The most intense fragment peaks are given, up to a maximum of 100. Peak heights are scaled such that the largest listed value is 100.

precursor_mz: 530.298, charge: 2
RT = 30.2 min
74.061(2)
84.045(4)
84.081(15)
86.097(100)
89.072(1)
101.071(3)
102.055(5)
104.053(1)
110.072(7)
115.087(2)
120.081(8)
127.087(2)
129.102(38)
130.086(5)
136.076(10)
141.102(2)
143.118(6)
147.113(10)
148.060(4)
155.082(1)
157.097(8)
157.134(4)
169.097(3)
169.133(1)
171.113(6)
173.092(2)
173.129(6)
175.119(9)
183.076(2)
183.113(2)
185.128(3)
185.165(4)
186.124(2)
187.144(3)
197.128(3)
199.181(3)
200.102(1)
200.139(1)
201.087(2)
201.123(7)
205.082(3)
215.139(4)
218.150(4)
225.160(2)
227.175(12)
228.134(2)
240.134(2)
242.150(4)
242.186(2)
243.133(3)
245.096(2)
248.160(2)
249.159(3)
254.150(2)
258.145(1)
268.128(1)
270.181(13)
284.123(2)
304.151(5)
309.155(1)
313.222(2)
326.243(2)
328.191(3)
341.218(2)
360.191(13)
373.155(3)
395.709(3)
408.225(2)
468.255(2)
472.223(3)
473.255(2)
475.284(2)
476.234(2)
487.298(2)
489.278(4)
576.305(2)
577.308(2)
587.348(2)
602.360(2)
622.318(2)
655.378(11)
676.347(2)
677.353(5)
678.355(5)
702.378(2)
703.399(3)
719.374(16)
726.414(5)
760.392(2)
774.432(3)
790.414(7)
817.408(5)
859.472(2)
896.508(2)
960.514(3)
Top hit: VGIAPM(ox)GAVTK
Probability: 0.99
Calculated monoisotopic mass: 1058.5794 Da
Matched intensity: 64%
Backbone bonds with an ion: 8 of 10
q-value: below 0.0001
From protein: Dihydrolipoyl dehydrogenase (lpdA, Q1D4M9)
Location: 375-385
Order not shown by the fragments: G7-V9
Fragment annotation: 74.06 is immonium T | 84.08 is immonium K-NH3 | 86.10 is immonium L/I | 104.05 is immonium M | 129.10 is a2 | 130.09 is y1-NH3 | 141.10 is internal AP-CO | 143.12 is internal GI-CO | 147.11 is y1 | 157.10 is b2 | 157.13 is internal IA-CO | 169.10 is internal AP | 171.11 is internal GI | 173.13 is internal VT-CO | 183.11 is internal VT-H2O | 185.13 is internal IA | 201.12 is internal VT | 228.13 is internal GAV | 242.15 is internal GIA | 242.19 is a3 | 245.10 is internal PM(ox) | 248.16 is y2 | 270.18 is b3 | 313.22 is a4 | 328.19 is y7-CH4SO++ | 341.22 is b4 | 360.19 is y7++ | 373.16 is internal APM(ox)G | 395.71 is y8++ | 472.22 is internal PM(ox)GAV | 475.28 is y5 | 622.32 is y6 | 655.38 is y7-CH4SO | 719.37 is y7 | 726.41 is y8-CH4SO | 790.41 is y8 | 960.51 is y10

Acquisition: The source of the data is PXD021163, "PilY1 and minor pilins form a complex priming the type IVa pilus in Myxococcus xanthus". Sample: Myxococcus xanthus DK 1622. The sample: strain: DK1622 derivative. Protease used: trypsin. Spectra from Q Exactive.